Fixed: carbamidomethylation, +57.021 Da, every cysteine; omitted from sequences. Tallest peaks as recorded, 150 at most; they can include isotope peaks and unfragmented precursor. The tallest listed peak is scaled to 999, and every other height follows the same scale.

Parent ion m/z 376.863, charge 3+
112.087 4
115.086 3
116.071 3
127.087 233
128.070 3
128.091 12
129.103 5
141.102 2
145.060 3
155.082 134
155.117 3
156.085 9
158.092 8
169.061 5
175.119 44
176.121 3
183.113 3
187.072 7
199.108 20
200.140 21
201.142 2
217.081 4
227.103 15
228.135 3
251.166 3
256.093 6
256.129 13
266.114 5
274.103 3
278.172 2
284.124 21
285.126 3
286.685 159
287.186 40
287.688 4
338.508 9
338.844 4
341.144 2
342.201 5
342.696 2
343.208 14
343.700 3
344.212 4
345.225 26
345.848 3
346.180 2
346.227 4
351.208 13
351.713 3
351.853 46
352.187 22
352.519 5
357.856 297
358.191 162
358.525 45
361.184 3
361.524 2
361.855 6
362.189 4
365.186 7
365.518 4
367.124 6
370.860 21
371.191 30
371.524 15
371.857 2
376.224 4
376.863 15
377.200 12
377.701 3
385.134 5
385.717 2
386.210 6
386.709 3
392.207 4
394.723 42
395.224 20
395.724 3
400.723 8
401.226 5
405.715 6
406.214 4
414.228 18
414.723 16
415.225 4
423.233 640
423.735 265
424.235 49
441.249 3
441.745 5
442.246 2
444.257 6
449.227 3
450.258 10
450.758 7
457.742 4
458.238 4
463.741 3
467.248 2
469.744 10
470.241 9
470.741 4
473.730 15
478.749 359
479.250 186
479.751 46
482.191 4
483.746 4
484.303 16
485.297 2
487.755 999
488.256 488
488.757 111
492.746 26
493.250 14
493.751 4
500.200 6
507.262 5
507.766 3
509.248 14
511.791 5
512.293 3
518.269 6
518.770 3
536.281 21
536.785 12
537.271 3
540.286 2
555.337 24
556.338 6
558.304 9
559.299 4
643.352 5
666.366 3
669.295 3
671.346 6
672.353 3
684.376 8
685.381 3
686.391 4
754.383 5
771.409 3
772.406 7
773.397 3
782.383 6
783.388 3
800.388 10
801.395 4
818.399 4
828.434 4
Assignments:
487.755 y9^2
423.233 y8^2
488.256 y9^2 iso1
478.749 y9-H2O^2
357.856 y10^3
423.735 y8^2 iso1
127.087 a2
479.250 y9-H2O^2 iso1
358.191 y10^3 iso1
286.685 y5^2
155.082 b2
488.757 y9^2 iso2
424.235 y8^2 iso2
479.751 y9-H2O^2 iso2
358.525 y10^3 iso2
175.119 y1
394.723 y7^2
287.186 y5^2 iso1
371.191 precursor-NH3^3
345.225 y3
555.337 y5-NH3
536.281 y10^2
284.124 b3
370.860 precursor-H2O^3
199.108 PE-CO internal
395.224 y7^2 iso1
414.228 y8-H2O^2
414.723 y8-NH3^2
484.303 y4-NH3
371.524 precursor-NH3^3 iso1
227.103 PE internal
376.863 precursor^3
256.129 a3
351.208 y6^2
377.200 precursor^3 iso1
536.785 y10^2 iso1
128.091 a2 iso1
156.085 b2 iso1
684.376 y6-NH3
158.092 y1-NH3
187.072 EG internal
500.200 PEGSE internal
386.210 y7-NH3^2
556.338 y5-NH3 iso1
256.093 EGS-H2O internal
266.114 b3-H2O
169.061 EG-H2O internal
342.201 y6-H2O^2
287.688 y5^2 iso2
415.225 y8-NH3^2 iso1
217.081 SE internal
346.227 y3 iso1
112.087 immonium R-NH3
828.434 y8-NH3
771.409 y7-NH3
274.103 EGS internal
251.166 y4^2
351.713 y6^2 iso1
176.121 y1 iso1
386.709 y7-NH3^2 iso1
145.060 GS internal
285.126 b3 iso1
395.724 y7^2 iso2
685.381 y6-NH3 iso1
341.144 b4
278.172 y5-NH3^2
342.696 y6-NH3^2
385.717 y7-H2O^2
371.857 precursor-NH3^3 iso2
Best match: GPEGSEARGIR
Match confidence: very high, 99%
Elemental formula: C45H77N17O17; Calculated mass: 1127.5683 Da; Cleavages seen: 9 of 10

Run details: Recorded for this sample: run type: standard. Fragmentation: HCD. No biological sample was used; the peptides were synthesised.